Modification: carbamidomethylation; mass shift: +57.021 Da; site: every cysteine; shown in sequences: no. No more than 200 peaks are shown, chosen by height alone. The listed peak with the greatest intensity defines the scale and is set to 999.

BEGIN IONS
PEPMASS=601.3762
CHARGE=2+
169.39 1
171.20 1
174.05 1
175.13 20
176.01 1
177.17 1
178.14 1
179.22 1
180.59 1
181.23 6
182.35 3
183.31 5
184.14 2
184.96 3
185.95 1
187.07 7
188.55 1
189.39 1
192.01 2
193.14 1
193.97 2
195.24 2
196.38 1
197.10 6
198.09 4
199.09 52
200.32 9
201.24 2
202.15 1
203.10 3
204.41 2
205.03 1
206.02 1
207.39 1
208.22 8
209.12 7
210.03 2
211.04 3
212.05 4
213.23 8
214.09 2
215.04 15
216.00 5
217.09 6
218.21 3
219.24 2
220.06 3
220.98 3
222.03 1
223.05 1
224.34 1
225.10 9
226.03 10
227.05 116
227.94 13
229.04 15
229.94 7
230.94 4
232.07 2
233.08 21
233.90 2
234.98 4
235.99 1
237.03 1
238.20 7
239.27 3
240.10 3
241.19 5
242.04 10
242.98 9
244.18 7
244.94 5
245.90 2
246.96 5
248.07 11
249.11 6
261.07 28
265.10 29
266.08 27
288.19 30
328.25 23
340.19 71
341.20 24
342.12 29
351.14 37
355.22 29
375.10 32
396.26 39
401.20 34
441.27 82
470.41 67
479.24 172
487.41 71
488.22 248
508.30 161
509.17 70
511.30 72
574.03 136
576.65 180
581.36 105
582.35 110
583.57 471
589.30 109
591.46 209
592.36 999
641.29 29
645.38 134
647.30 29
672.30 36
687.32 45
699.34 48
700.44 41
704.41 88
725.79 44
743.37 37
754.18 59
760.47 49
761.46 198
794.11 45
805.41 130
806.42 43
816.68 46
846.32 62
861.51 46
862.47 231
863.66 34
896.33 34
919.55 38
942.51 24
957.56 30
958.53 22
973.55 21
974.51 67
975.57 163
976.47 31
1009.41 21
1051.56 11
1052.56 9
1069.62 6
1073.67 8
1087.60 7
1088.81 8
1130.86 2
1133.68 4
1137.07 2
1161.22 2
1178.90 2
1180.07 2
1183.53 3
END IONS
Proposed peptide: ILLTGTPLQNK(+4) (prob. 50%) / LLLTGTPLQNK(+4) (prob. 50%)
Observed mass: 1200.738 Da
Ions assigned, assuming the first:
199.09	a2
227.05	b2
265.10	y2
340.19	b3
441.27	b4
479.24	y9-H2O++
488.22	y9++ or y4-H2O
581.36	b6-H2O
582.35	b6-NH3
592.36	prec-H2O++
687.32	y6-NH3
704.41	y6
743.37	y7-H2O
761.46	y7
862.47	y8
863.66	y8 13C
919.55	b9-H2O
957.56	y9-H2O
975.57	y9
976.47	y9 13C

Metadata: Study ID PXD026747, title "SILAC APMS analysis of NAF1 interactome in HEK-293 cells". Origin (species): Homo sapiens. Recorded for this sample: strain: Flp-In T-REx 293; material: cells; time: 3 h induction. Peptides were generated by digestion with trypsin. Data were collected on LTQ Orbitrap Elite. Fragment m/z values are accurate only to about 0.5.